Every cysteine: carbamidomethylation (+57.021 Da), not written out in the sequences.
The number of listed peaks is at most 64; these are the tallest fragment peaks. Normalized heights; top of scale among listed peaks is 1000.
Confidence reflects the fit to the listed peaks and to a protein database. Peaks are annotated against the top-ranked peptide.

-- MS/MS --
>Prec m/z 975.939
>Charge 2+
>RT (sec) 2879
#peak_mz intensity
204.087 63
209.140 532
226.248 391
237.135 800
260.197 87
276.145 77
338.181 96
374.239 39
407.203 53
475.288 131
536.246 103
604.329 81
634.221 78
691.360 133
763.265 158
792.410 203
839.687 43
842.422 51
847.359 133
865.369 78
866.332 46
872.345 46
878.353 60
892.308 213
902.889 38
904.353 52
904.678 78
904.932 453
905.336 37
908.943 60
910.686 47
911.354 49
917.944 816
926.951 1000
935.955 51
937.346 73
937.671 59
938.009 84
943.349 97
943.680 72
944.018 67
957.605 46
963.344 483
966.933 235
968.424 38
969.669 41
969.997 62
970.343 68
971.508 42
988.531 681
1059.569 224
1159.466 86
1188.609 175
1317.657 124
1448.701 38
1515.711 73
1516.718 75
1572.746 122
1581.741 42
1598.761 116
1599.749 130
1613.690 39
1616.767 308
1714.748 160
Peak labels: a2 (209.140), b2 (237.135), y2 (260.197), b3 (338.181), y3 (374.239), b4-H3PO4 (407.203), y4 (475.288), b5-H3PO4 (536.246), y5 (604.329), b5 (634.221), y6 (691.360), b6 (763.265), y7 (792.410), b8-H3PO4 (865.369), b7 (892.308), b16^2 (902.889), parent-H3PO4^2 (926.951), b8 (963.344), parent-H2O^2 (966.933), y9-NH3 (971.508), y9 (988.531), y10 (1059.569), b10 (1159.466), y11 (1188.609), y12 (1317.657), y14-H3PO4 (1515.711), y14-H3PO4 isotope (1516.718), y14 (1613.690), y15-H3PO4 (1616.767), y15 (1714.748)
Putative peptide: HVTS[Phospho]EEEAPVTSETNLK (prob. 99%)
Mods: phosphorylation on S4
Bonds covered: 13 of 16
Measured neutral mass: 1949.863 Da

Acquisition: The sample was sourced from Arabidopsis thaliana. Digest: trypsin. The peptide ions were fragmented by HCD; the mass spectrometer was Q Exactive.